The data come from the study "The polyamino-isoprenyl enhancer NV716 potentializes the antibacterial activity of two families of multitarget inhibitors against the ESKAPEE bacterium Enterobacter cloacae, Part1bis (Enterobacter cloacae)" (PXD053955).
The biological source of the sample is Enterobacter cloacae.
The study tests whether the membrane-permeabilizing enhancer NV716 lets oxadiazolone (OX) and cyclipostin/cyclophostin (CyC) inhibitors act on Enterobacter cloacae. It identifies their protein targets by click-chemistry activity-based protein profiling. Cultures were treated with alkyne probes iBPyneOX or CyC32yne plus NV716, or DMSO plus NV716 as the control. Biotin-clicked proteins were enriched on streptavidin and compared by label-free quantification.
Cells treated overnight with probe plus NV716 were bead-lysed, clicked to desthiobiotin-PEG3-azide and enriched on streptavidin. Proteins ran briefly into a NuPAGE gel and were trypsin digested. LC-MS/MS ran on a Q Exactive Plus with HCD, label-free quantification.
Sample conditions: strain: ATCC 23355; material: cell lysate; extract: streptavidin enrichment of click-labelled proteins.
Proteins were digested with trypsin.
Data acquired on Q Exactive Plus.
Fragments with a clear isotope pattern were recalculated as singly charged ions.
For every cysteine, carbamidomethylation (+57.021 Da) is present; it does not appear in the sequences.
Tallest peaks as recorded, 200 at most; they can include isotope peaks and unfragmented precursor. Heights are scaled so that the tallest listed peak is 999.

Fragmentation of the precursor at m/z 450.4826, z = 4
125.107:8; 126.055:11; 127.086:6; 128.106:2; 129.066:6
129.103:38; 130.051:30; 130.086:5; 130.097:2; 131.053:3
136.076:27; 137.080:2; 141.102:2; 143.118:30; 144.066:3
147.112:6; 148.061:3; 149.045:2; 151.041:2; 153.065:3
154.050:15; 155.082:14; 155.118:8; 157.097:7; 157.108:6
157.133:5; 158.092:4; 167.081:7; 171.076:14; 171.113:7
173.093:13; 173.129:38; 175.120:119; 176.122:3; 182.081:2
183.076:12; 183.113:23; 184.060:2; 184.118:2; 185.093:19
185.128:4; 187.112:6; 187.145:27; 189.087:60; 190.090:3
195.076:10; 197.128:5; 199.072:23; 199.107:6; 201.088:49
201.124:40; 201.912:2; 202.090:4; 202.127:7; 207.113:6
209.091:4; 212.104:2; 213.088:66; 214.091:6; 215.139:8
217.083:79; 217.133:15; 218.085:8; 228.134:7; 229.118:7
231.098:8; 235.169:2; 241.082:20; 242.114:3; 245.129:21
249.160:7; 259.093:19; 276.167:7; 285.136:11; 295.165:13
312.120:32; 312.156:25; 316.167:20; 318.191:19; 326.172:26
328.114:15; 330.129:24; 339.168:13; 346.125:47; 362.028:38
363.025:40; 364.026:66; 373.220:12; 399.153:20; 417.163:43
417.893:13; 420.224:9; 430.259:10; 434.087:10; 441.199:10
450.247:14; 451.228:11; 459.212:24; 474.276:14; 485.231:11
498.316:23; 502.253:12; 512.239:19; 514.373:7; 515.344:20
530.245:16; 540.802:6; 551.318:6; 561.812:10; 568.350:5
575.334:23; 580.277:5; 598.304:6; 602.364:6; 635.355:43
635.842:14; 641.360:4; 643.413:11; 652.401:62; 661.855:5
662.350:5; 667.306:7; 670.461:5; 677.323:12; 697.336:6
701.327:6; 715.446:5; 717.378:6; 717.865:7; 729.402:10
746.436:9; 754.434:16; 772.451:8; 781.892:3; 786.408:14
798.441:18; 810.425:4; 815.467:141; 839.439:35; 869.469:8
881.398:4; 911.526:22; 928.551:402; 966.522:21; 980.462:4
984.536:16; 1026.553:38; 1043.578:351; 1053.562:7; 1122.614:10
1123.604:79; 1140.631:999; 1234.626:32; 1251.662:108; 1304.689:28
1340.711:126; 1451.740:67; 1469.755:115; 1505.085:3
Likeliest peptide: LSEEAEPDIYHAIRR
Est. probability: 0.99
Competing matches: none in contention
Modifications: none
Chemical formula: C78H123N23O26
Precursor mass error: +0.2 ppm
Explained intensity: 76%
Protein: Phosphoenolpyruvate carboxykinase (ATP) (pckA, A0A7H8UF46)
Position in protein: 291-305
Protein's organism: Enterobacter cloacae
Observed mass: 1797.901 Da
Peak identities:
136.076	imm Y
137.080	imm Y isotope
157.108	y_1-H2O
157.133	internal AI-CO
158.092	y_1-NH3
173.093	internal EA-CO
173.129	a_2
175.120	y_1
176.122	y_1 isotope
183.076	internal EA-H2O
183.113	b_2-H2O
184.118	b_2-H2O isotope
185.093	internal PD-CO
185.128	internal AI
189.087	internal SE-CO
190.090	internal SE-CO isotope
199.072	internal SE-H2O
201.088	internal EA
201.124	b_2
202.090	internal EA isotope
202.127	b_2 isotope
213.088	internal PD
214.091	internal PD isotope
217.083	internal SE
218.085	internal SE isotope
229.118	internal DI
231.098	internal EE-CO
241.082	internal EE-H2O
259.093	internal EE
312.120	internal EEA-H2O
312.156	b_3-H2O
318.191	y_5-NH3^2
326.172	internal PDI
328.114	internal SEE-H2O
330.129	internal EEA
346.125	internal SEE
417.163	internal SEEA
441.199	b_4-H2O
459.212	b_4
498.316	y_4-NH3
502.253	a_5
512.239	b_5-H2O
515.344	y_4
530.245	b_5
561.812	y_9-H2O^2
652.401	y_5
661.855	y_11-H2O^2
662.350	y_11-NH3^2
697.336	internal PDIYHA
798.441	y_6-NH3
815.467	y_6
911.526	y_7-NH3
928.551	y_7
1026.553	y_8-NH3
1043.578	y_8
1122.614	y_9-H2O
1123.604	y_9-NH3
1140.631	y_9
1251.662	y_10-H2O
1340.711	y_11
1451.740	y_12-H2O
1469.755	y_12